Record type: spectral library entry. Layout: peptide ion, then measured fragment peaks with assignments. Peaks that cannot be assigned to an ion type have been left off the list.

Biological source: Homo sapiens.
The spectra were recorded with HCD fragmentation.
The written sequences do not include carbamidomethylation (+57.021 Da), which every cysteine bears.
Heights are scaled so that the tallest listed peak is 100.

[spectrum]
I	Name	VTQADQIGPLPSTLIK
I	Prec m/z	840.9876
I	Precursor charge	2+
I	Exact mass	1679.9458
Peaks
1281.739;14.65 y12|1038.666;26.39 y10|925.577;100.00 y9|868.556;26.15 y8|813.406;3.60 b8|
756.394;20.36 b7|731.916;13.60 y14-H2O++|658.415;41.70 y6|643.307;17.27 b6|625.304;3.96 b6-H2O|
515.253;6.18 b5|474.334;5.02 y4|400.221;5.13 b4|329.184;13.54 b3|315.131;11.92 int(QAD)|
311.172;13.43 b3-H2O|260.198;3.28 y2|244.093;5.05 int(DQ)|201.124;6.14 b2|183.114;5.28 b2-H2O|
173.129;6.11 a2|155.083;2.45 int(GP)|147.114;3.78 y1|130.087;2.55 y1-NH3|129.103;3.54 y1-H2O
Probability correct: 99%

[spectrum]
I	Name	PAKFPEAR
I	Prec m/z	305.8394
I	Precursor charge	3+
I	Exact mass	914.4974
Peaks
619.320;78.17 y5|602.299;2.52 y5-NH3|601.307;3.83 y5-H2O|472.251;100.00 y4|455.227;3.93 y4-NH3|
454.239;3.43 y4-H2O|444.260;17.52 b4|426.250;4.79 b4-H2O|416.264;4.14 a4|409.729;13.78 y7++|
375.199;46.75 y3|374.211;7.40 y6++|357.188;18.90 y3-H2O|347.207;20.68 int(AKF)|310.163;4.64 y5++|
299.837;4.94 parent-H2O+++|297.191;10.28 b3|276.170;2.49 int(KF)|271.159;2.48 b5++|246.156;65.97 y2|
245.128;1.84 int(FP)|236.629;31.57 y4++|229.130;6.03 y2-NH3|227.624;2.86 y4-H2O++|227.103;4.49 int(PE)|
222.634;2.75 b4++|213.628;3.02 b4-H2O++|200.139;31.37 int(AK)|199.108;3.47 int(PE-CO)|175.119;19.42 y1|
169.097;6.74 b2|158.092;5.81 y1-NH3|141.102;11.07 a2|120.081;20.09 imm F
Probability correct: 99%